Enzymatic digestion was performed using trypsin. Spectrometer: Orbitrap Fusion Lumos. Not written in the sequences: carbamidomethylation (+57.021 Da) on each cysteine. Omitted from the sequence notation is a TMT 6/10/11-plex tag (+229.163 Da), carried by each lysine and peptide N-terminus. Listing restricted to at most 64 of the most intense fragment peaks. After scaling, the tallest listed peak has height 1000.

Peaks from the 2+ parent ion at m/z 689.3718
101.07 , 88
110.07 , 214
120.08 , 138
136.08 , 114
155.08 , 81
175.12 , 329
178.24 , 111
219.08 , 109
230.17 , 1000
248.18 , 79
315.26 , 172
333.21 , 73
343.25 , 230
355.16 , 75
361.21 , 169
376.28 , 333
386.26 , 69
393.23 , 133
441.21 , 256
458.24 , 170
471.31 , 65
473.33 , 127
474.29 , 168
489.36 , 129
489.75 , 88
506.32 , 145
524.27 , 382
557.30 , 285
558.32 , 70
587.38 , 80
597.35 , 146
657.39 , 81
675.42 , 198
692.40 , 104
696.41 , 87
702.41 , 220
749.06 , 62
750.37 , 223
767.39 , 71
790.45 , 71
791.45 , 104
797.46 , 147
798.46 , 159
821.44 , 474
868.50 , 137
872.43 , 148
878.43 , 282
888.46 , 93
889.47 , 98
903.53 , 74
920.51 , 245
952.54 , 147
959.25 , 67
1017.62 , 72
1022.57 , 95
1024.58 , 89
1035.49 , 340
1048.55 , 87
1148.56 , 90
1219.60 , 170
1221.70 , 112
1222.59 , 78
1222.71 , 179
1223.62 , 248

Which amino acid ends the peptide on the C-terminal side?
Arginine, i.e. R.

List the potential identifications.
IYWEVPGER
Reliability: 99%
Also possible: -

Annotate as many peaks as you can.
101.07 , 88 [?]
110.07 , 214 [?]
120.08 , 138 [?]
136.08 , 114 [immonium Y]
155.08 , 81 [?]
175.12 , 329 [y1]
178.24 , 111 [?]
219.08 , 109 [?]
230.17 , 1000 [intact tag]
248.18 , 79 [?]
315.26 , 172 [a1]
333.21 , 73 [?]
343.25 , 230 [b1]
355.16 , 75 [?]
361.21 , 169 [?]
376.28 , 333 [?]
386.26 , 69 [?]
393.23 , 133 [?]
441.21 , 256 [y4-NH3]
458.24 , 170 [y4]
471.31 , 65 [?]
473.33 , 127 [?]
474.29 , 168 [?]
489.36 , 129 [?]
489.75 , 88 [?]
506.32 , 145 [b2]
524.27 , 382 [?]
557.30 , 285 [y5]
558.32 , 70 [?]
587.38 , 80 [?]
597.35 , 146 [?]
657.39 , 81 [?]
675.42 , 198 [?]
692.40 , 104 [b3]
696.41 , 87 [?]
702.41 , 220 [?]
749.06 , 62 [?]
750.37 , 223 [?]
767.39 , 71 [?]
790.45 , 71 [?]
791.45 , 104 [?]
797.46 , 147 [?]
798.46 , 159 [?]
821.44 , 474 [b4]
868.50 , 137 [?]
872.43 , 148 [y7]
878.43 , 282 [?]
888.46 , 93 [?]
889.47 , 98 [?]
903.53 , 74 [?]
920.51 , 245 [b5]
952.54 , 147 [?]
959.25 , 67 [?]
1017.62 , 72 [?]
1022.57 , 95 [?]
1024.58 , 89 [?]
1035.49 , 340 [y8]
1048.55 , 87 [?]
1148.56 , 90 [?]
1219.60 , 170 [?]
1221.70 , 112 [?]
1222.59 , 78 [?]
1222.71 , 179 [?]
1223.62 , 248 [?]
Likely co-fragmented peptide: YMPEQVAM(+15.99)ATVTALHR (3+), giving b2 524.27, y5 597.35, y6 696.41, b4 750.37, y7 797.46, y8 868.50, b5 878.43